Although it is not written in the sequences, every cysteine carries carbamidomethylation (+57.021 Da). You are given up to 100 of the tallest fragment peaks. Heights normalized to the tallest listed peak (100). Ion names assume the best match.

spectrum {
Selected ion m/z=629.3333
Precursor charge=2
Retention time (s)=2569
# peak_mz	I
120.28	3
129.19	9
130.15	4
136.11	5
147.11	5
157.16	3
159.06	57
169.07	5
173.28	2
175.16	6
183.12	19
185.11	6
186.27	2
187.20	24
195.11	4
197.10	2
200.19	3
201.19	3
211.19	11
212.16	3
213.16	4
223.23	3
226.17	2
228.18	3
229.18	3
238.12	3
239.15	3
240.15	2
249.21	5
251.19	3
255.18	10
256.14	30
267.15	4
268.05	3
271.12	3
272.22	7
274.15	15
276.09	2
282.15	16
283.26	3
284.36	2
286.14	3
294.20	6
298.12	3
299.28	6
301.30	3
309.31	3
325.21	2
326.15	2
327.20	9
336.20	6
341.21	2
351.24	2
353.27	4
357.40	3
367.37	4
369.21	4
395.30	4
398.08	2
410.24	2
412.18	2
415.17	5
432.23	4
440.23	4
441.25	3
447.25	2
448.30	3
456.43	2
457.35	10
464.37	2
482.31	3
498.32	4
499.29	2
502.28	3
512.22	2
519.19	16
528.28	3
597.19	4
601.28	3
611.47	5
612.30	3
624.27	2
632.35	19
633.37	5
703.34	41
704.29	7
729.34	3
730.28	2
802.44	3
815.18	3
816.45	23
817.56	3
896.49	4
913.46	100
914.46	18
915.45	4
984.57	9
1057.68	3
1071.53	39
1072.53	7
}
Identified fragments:
175.16 y1+
272.22 y2+
432.23 y3+
519.19 y4+
632.35 y5+
703.34 y6+
816.45 y7+
913.46 y8+
457.35 y8++
984.57 y9+
1071.53 y10+
187.20 b2+
274.15 b3+
157.16 y1-H2O+
255.18 y2-NH3+
415.17 y3-NH3+
896.49 y8-NH3+
169.07 b2-H2O+
256.14 b3-H2O+
327.20 b4-H2O+
159.06 a2+
633.37 y5+ 13C
704.29 y6+ 13C
817.56 y7+ 13C
914.46 y8+ 13C
1072.53 y10+ 13C
Plausible peptides:
1. SVSAPLALSCPR [0.99]
Mods: only the fixed ones
Calculated mass: 1256.6547 Da
Mass error: -2.1 ppm
Explained intensity: 63%
Backbone bonds with an ion: 10 of 11
Species: Homo sapiens

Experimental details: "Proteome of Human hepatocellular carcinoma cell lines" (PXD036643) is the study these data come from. The sample comes from Homo sapiens. Recorded for this sample: run type: fraction series; strain: HCCLM3; material: cultured cells; health: hepatocellular carcinoma; medium: DMEM with 10% fetal bovine serum; extract: whole-cell lysate tryptic peptides, high-pH reversed-phase fractionated; fraction: 5. Protease: trypsin. Spectra were acquired by HCD fragmentation; the instrument was Q Exactive HF. Expect fragment mass errors of up to 0.5 m/z.